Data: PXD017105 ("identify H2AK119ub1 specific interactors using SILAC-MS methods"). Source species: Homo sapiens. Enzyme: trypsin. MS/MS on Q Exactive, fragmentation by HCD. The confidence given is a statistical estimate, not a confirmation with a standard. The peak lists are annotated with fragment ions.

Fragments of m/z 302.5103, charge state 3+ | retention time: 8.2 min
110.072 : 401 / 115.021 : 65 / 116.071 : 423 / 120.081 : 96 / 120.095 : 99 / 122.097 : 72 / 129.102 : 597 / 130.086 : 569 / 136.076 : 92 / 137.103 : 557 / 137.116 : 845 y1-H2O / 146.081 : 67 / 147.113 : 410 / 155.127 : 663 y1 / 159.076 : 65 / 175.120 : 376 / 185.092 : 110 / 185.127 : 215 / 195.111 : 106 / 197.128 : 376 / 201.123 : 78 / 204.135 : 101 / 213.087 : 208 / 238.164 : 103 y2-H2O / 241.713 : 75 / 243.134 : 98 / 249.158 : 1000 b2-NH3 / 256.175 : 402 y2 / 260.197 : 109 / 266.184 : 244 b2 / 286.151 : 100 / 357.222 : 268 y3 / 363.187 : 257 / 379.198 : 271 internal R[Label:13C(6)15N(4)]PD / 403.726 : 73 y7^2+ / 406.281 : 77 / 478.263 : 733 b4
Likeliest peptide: VR[Label:13C(6)15N(4)]PDATTK[Label:13C(6)15N(2)] 99%
Chemical formula: C25[13C]12H66N6[15N]6O13; Theoretical neutral mass: 904.5097 Da; Precursor error: -0.7 ppm; Explained intensity: 44%; Source protein: Nucleolar transcription factor 1 (UBTF, P17480); Location: 217-224